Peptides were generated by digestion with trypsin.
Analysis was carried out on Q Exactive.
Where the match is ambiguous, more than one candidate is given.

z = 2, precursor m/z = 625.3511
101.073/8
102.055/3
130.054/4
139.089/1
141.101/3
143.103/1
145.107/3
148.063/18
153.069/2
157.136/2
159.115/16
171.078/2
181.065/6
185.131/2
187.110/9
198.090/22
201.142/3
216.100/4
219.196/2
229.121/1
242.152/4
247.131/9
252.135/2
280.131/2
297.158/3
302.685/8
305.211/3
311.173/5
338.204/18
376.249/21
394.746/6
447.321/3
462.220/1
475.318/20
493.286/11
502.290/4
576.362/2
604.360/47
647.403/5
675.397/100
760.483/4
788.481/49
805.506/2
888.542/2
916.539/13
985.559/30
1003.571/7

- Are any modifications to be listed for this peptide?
  Reportable modification: yes; an iTRAQ 8-plex tag on the N-terminus.

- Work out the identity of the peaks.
  y2 +VE 247.131
y4 +QS 462.220
b1 +(itraq8)-A 376.249
b2 +V 475.318
b3 +E 604.360
b4 +A 675.397
b5 +I 788.481
b6 +Q 916.539
b7 +S 1003.571
y2-H2O 229.121
b7-H2O 985.559
a2 447.321
a3 576.362
a4 647.403
a5 760.483
a6 888.542
Imm-E 102.055
intact tag 305.211

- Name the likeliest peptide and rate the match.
    (itraq8)-AVEAIQSVE, near certain

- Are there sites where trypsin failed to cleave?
  No missed sites.